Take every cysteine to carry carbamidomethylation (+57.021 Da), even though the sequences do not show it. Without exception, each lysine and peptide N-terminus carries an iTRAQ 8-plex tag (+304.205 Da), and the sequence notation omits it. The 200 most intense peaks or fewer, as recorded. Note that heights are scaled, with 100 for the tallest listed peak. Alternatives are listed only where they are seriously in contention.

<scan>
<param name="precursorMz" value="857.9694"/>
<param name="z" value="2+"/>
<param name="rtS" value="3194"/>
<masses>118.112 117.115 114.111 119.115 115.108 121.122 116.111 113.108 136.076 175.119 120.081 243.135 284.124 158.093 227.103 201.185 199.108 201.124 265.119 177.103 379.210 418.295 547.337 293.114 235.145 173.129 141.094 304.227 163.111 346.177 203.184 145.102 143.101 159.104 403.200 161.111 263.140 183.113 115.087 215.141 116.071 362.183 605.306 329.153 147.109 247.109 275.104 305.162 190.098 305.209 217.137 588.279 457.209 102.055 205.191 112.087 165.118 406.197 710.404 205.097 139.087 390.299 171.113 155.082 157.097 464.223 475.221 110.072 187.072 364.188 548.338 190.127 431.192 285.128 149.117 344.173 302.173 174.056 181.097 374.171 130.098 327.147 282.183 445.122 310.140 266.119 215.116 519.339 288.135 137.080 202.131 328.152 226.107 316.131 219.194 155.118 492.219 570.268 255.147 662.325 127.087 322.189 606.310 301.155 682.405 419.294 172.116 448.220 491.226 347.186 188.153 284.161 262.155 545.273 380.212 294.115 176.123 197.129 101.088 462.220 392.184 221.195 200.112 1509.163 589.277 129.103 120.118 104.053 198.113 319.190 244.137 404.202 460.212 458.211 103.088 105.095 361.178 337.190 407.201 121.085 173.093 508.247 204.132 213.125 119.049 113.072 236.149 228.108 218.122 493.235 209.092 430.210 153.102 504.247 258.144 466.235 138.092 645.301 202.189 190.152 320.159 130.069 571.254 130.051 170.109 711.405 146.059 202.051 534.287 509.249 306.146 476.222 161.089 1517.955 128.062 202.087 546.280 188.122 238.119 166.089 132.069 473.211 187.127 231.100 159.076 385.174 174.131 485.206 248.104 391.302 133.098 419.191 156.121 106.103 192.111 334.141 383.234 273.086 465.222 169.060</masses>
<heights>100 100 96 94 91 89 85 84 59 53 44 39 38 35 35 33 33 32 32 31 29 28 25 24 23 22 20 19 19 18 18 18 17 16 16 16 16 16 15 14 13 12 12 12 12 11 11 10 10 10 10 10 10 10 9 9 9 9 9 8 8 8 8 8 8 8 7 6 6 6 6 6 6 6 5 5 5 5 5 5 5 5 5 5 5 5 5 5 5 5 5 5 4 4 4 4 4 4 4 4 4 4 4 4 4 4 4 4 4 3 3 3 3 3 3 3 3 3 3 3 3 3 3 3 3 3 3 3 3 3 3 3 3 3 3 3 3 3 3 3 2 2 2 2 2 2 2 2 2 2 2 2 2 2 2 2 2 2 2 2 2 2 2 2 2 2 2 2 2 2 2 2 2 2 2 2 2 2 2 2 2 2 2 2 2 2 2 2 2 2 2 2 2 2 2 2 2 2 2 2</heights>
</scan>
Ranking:
* IEYVTVTPEGFR: 99%
Elemental formula: C72[13C]7H123N18[15N]O23 | Theoretical neutral mass: 1713.9244 Da | Error: -0.1 ppm | Source protein: SPT6 homolog, histone chaperone and transcription elongation factor (Supt6h, F1LR36) | Residues: 1484-1495 | Measured neutral mass: 1713.924 Da
Assignments: 118.112 (tag reporter) | 117.115 (tag reporter) | 114.111 (tag reporter) | 119.115 (tag reporter) | 115.108 (tag reporter) | 121.122 (tag reporter) | 116.111 (tag reporter) | 113.108 (tag reporter) | 136.076 (Imm-Y) | 175.119 (y1+) | 284.124 (internal PEG) | 158.093 (y1-NH3+) | 379.210 (y3+) | 418.295 (b1+) | 547.337 (b2+) | 346.177 (internal YVT-H2O) | 362.183 (y3-NH3+) | 605.306 (y5+) | 305.162 (y2-NH3+) | 305.209 (intact tag) | 588.279 (y5-NH3+) | 102.055 (Imm-E) | 112.087 (Imm-R-NH3) | 710.404 (b3+) | 390.299 (a1+) | 364.188 (internal YVT) | 548.338 (b2+ isotope) | 431.192 (internal PEGF) | 285.128 (internal PEG isotope) | 302.173 (internal TVT) | 374.171 (internal EYV-H2O) | 310.140 (internal TPE-H2O) | 266.119 (internal PEG-H2O) | 137.080 (Imm-Y isotope) | 328.152 (internal TPE) | 316.131 (internal EGF-H2O) | 322.189 (y2+) | 606.310 (y5+ isotope) | 682.405 (a3+) | 419.294 (b1+ isotope) | 491.226 (y4-NH3+) | 347.186 (internal YVT-H2O isotope) | 284.161 (internal TVT-H2O) | 380.212 (y3+ isotope) | 176.123 (y1+ isotope) | 392.184 (internal EYV) | 589.277 (y5-NH3+ isotope) | 120.118 (tag reporter) | 493.235 (internal EYVT) | 711.405 (b3+ isotope) | 385.174 (internal TPEG) | 391.302 (a1+ isotope) | 334.141 (internal EGF)

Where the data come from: The biological source of the sample is Rattus rattus. The sample: material: INS-1E insulinoma cells; strain: INS-1E. Peptides were generated by digestion with trypsin. The spectra come from LTQ Orbitrap Velos, and fragmentation was by HCD.